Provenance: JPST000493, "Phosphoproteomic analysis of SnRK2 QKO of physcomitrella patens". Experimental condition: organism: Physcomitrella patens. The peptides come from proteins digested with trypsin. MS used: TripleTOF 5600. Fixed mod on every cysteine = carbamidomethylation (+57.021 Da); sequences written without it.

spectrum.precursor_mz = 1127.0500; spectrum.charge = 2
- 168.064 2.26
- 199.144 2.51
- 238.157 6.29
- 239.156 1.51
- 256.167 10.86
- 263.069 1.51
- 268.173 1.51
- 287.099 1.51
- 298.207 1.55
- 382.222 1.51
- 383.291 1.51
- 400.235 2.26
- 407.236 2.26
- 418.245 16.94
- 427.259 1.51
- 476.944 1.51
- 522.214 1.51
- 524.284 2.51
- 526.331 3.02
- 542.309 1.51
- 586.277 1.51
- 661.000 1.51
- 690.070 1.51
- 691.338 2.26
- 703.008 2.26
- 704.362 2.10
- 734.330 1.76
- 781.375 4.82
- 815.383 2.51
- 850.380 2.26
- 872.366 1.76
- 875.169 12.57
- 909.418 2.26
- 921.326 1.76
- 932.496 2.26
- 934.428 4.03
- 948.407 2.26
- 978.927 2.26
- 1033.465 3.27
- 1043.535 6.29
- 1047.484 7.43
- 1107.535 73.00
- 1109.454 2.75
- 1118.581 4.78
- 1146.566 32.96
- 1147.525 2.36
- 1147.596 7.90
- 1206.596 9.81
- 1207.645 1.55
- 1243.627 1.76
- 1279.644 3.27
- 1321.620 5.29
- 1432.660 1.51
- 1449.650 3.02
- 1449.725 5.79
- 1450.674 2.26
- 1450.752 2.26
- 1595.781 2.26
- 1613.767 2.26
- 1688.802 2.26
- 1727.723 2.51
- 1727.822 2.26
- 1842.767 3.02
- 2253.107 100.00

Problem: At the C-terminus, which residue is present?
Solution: K, lysine.

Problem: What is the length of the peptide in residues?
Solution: Number of residues: 20.

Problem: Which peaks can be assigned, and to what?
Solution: y3 +LM[+15.9949]K (407.24); y7 (781.38); y8 +Q (909.42); y10 +PT (1107.54); y11 +V (1206.60); y12 +D (1321.62); b2 +VV (199.14); b3 +V (298.21); b5 +ID (526.33); b9 (1047.48); b10 +V (1146.57); b11 +P (1243.63); b15 (1688.80); y10-CH4SO (1043.54); y13-NH3 (1432.66); parent (2253.11)

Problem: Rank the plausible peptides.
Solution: VVVIDDYQDVPTQSESALM[+15.9949]K
Conf.: 0.99
Next best: none in contention

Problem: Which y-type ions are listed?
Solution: y3, y7, y8, y10, y11 and y12.